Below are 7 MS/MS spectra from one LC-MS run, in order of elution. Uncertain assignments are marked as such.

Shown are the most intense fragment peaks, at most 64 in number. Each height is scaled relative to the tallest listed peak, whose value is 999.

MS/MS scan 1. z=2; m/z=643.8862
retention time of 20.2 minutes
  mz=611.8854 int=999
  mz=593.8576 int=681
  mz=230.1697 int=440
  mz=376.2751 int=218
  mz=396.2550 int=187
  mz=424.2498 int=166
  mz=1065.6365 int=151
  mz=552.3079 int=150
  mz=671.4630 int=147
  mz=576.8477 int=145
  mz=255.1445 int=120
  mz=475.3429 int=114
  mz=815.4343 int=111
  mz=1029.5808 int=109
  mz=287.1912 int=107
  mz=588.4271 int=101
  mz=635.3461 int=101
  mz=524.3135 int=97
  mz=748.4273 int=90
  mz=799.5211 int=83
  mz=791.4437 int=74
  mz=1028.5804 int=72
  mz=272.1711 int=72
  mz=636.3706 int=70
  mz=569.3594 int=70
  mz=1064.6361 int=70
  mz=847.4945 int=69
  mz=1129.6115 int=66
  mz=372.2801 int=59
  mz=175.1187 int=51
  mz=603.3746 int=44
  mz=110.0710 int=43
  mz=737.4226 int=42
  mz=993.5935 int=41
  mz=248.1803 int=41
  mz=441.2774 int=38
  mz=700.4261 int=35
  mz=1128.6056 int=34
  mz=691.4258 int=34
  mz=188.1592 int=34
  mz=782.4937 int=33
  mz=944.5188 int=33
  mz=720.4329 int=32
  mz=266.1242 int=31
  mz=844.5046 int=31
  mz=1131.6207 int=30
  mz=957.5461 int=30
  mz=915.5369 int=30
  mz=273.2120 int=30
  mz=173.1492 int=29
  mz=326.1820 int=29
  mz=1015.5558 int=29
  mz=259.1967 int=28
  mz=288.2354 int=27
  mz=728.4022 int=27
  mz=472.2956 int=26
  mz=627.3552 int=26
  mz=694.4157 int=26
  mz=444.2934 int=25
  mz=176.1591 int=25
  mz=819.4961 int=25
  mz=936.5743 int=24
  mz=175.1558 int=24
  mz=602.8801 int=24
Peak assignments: prec-64^2+ (611.8854) | intact tag (230.1697) | y1 (376.2751) | a2 (396.2550) | b2 (424.2498) | b3 (552.3079) | y4-64 (671.4630) | y2 (475.3429) | b1 (287.1912) | y3 (588.4271) | b4-64 (635.3461) | a3 (524.3135) | b5-64 (748.4273) | y5-64 (799.5211) | b6-64 (847.4945) | immonium H (110.0710) | a1 (259.1967)
Candidate: [TMT6plex]-GHQM[Oxidation]LVK[TMT6plex]
Chance of being right: 98%
Modified residues: a TMT 6/10/11-plex tag on the N-terminus, oxidation on M4 and a TMT 6/10/11-plex tag on K7
Bond coverage: 6 of 6

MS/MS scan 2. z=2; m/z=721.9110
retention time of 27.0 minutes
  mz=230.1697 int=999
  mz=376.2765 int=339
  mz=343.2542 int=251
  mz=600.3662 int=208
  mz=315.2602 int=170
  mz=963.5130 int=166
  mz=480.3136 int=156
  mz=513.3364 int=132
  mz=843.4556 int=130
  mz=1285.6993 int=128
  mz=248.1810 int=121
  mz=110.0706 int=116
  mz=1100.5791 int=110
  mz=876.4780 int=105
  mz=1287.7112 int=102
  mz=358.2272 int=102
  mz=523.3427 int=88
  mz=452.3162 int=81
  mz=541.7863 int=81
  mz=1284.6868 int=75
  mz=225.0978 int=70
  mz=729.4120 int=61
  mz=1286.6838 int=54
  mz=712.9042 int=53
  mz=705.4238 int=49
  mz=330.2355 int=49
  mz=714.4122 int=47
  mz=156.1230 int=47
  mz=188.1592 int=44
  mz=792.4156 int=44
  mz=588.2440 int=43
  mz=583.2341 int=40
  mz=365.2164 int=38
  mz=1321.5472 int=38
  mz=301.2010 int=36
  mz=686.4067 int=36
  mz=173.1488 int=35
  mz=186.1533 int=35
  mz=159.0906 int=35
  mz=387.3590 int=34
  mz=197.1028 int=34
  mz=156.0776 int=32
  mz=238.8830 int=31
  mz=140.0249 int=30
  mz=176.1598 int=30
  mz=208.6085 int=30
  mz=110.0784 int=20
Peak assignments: intact tag (230.1697) | y1 (376.2765) | b1 (343.2542) | y3 (600.3662) | a1 (315.2602) | y6 (963.5130) | b2 (480.3136) | y2 (513.3364) | b5 (843.4556) | immonium H (110.0706) | y7 (1100.5791) | y5 (876.4780) | a2 (452.3162) | y7-18^2+ (541.7863) | internal HS (225.0978) | y4 (729.4120) | prec-18^2+ (712.9042) | b4 (714.4122) | internal HS-28 (197.1028)
Candidate: [TMT6plex]-LHSFESHK[TMT6plex]
Chance of being right: 99%
Modified residues: a TMT 6/10/11-plex tag on the N-terminus and a TMT 6/10/11-plex tag on K8
Bond coverage: 7 of 7

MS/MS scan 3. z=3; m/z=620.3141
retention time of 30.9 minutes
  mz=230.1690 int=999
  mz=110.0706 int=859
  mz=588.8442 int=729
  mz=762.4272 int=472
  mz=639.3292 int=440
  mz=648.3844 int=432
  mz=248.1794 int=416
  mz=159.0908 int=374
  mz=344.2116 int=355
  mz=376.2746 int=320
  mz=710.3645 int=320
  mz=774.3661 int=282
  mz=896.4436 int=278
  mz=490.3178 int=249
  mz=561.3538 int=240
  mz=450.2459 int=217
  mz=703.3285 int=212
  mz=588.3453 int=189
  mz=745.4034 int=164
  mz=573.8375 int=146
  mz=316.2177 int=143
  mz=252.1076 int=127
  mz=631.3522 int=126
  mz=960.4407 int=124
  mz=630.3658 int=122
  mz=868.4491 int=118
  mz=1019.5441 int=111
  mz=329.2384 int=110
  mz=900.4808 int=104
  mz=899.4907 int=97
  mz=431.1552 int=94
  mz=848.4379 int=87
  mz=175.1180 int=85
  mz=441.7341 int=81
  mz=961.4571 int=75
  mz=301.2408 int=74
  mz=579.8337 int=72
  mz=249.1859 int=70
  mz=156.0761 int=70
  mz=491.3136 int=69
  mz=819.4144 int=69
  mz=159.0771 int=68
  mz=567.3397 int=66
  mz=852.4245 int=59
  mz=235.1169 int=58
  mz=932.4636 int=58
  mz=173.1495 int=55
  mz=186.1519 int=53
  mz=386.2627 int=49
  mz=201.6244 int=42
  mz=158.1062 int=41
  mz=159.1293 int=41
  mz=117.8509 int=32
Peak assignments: intact tag (230.1690) | immonium H (110.0706) | y5 (762.4272) | b4-64 (639.3292) | y4 (648.3844) | immonium W (159.0908) | b1 (344.2116) | y1 (376.2746) | b5-64 (710.3645) | b5 (774.3661) | b6-64 (896.4436) | y2 (490.3178) | y3 (561.3538) | y6^2+ (450.2459) | b4 (703.3285) | y5-17 (745.4034) | a1 (316.2177) | internal HN (252.1076) | y4-17 (631.3522) | b6 (960.4407) | y6 (899.4907) | internal PM[Oxidation]DA (431.1552) | y6-17^2+ (441.7341) | internal SA (159.0771)
Candidate: [TMT6plex]-NPM[Oxidation]DAWHNSANK[TMT6plex]
Chance of being right: 99%
Modified residues: a TMT 6/10/11-plex tag on the N-terminus, oxidation on M3 and a TMT 6/10/11-plex tag on K12
Bond coverage: 9 of 11

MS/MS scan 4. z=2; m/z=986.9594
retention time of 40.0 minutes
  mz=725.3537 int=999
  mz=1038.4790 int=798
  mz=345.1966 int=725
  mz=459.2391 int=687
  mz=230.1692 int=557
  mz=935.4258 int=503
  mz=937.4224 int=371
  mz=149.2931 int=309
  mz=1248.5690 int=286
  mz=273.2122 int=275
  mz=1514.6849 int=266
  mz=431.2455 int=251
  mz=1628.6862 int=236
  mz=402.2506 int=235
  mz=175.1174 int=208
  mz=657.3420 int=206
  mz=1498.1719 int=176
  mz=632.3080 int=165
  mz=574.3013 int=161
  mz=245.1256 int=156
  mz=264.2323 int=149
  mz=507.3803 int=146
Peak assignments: y7 (725.3537) | y10 (1038.4790) | b1 (345.1966) | b2 (459.2391) | intact tag (230.1692) | b6 (935.4258) | y9 (937.4224) | b9 (1248.5690) | y14 (1514.6849) | a2 (431.2455) | y15 (1628.6862) | y1 (175.1174) | b4 (657.3420) | y2-17 (245.1256)
Candidate: [TMT6plex]-DNPTYDTPDAGTSFSR
Chance of being right: 90%
Modified residues: a TMT 6/10/11-plex tag on the N-terminus
Bond coverage: 7 of 15

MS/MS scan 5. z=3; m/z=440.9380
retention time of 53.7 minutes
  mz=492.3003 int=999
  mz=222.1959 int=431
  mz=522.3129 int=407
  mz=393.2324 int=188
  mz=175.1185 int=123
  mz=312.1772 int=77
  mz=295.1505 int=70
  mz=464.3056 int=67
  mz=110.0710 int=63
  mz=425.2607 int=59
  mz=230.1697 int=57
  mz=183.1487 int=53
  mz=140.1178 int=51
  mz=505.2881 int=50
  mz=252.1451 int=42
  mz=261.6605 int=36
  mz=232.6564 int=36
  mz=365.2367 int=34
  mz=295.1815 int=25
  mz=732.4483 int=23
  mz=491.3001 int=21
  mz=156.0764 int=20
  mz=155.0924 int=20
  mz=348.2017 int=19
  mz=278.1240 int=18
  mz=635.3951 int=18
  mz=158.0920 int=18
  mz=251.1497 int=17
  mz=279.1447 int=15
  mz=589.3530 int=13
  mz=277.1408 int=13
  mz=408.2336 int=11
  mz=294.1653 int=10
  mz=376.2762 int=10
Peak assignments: b2 (492.3003) | y4 (522.3129) | b1 (393.2324) | y1 (175.1185) | y2 (312.1772) | y2-17 (295.1505) | a2 (464.3056) | immonium H (110.0710) | y3 (425.2607) | intact tag (230.1697) | y4-17 (505.2881) | y4^2+ (261.6605) | a1 (365.2367) | y6 (732.4483) | internal PIH (348.2017) | y5 (635.3951) | y1-17 (158.0920) | internal IH (251.1497) | b3 (589.3530) | y3-17 (408.2336) | y2-18 (294.1653)
Candidate: [TMT6plex]-YVPPIPIHR
Chance of being right: 99%
Modified residues: a TMT 6/10/11-plex tag on the N-terminus
Bond coverage: 8 of 8

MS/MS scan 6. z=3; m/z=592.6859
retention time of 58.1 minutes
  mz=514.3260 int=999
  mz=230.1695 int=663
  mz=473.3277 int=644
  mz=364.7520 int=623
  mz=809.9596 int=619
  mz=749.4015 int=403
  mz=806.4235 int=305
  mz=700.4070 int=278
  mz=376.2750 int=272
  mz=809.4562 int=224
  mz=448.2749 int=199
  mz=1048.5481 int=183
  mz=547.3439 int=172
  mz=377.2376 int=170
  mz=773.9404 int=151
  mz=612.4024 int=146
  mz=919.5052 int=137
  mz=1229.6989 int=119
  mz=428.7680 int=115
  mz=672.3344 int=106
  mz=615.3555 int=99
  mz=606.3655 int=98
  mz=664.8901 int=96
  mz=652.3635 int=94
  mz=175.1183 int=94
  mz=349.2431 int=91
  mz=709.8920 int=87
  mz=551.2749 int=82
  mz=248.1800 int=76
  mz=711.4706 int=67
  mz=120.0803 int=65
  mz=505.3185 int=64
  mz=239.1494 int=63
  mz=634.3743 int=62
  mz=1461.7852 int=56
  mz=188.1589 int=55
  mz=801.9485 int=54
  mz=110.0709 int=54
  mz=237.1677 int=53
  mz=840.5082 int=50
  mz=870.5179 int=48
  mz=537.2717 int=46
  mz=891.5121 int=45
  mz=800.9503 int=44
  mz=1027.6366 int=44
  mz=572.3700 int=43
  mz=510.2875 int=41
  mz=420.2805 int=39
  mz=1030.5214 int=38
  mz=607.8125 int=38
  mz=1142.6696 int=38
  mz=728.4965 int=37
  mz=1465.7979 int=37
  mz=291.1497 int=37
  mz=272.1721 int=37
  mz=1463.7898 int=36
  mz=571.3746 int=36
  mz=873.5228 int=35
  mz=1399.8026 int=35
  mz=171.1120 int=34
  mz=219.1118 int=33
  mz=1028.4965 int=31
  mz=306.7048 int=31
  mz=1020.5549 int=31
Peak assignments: y7^2+ (514.3260) | intact tag (230.1695) | y2 (473.3277) | y4^2+ (364.7520) | b5 (749.4015) | b6 (806.4235) | y11^2+ (700.4070) | y1 (376.2750) | b2 (448.2749) | b8 (1048.5481) | b3 (547.3439) | b1 (377.2376) | y3-17 (612.4024) | b7 (919.5052) | y9 (1229.6989) | y9^2+ (615.3555) | y10^2+ (664.8901) | b10^2+ (652.3635) | a1 (349.2431) | y4-17 (711.4706) | immonium F (120.0803) | y7-18^2+ (505.3185) | b4 (634.3743) | y2^2+ (237.1677) | y5-17 (840.5082) | a7 (891.5121) | y7 (1027.6366) | a2 (420.2805) | y8 (1142.6696) | y4 (728.4965) | y11 (1399.8026) | internal AV (171.1120) | y3-17^2+ (306.7048) | a8 (1020.5549)
Candidate: [TMT6plex]-FAVSDGLEVRPK[TMT6plex]
Chance of being right: 99%
Modified residues: a TMT 6/10/11-plex tag on the N-terminus and a TMT 6/10/11-plex tag on K12
Bond coverage: 10 of 11

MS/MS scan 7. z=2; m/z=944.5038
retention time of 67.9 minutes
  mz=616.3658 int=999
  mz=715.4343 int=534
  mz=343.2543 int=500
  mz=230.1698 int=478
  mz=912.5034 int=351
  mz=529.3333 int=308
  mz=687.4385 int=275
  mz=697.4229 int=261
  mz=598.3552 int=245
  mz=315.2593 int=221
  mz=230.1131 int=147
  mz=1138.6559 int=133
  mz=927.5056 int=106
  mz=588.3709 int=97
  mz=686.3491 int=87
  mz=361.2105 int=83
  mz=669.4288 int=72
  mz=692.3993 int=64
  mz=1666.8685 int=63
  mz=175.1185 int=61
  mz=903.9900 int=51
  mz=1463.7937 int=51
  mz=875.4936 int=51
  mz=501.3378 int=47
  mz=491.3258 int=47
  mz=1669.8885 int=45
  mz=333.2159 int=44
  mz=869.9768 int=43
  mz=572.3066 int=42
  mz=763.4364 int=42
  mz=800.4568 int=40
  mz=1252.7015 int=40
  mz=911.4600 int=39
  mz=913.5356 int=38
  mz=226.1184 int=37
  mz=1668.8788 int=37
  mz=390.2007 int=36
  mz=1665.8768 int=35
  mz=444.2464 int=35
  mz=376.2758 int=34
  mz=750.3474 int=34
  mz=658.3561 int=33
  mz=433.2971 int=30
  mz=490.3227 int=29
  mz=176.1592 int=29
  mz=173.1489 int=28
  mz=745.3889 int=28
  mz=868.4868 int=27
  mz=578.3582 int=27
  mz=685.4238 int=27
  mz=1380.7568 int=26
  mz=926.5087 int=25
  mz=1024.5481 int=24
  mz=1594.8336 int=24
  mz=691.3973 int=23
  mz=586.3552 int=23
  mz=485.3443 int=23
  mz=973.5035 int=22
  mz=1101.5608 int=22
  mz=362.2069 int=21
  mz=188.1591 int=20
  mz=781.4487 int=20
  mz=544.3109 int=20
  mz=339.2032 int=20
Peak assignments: intact tag (230.1698) | prec-64^2+ (912.5034) | y10 (1138.6559) | b4-64 (686.3491) | b1 (361.2105) | y1 (175.1185) | y13-64 (1463.7937) | a1 (333.2159) | b3-64 (572.3066) | y7 (800.4568) | y11 (1252.7015) | b6-64 (911.4600) | b2-64 (444.2464) | b4 (750.3474) | y12 (1380.7568) | b7-64 (1024.5481)
Candidate: [TMT6plex]-MM[Oxidation]QNPQILAALQER
Chance of being right: 75%
Alternatives: [TMT6plex]-M[Oxidation]MQNPQILAALQER, probability 15%

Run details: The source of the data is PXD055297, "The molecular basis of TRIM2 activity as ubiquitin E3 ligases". Species in the dataset: Homo sapiens and Mus musculus. Conditions of this sample: method: TMT isobaric labelling, high pH reversed-phase fractionation, nanoLC-MS/MS DDA; fraction: fraction 3. Proteolysis was carried out with trypsin. Tandem mass spectra were obtained by HCD.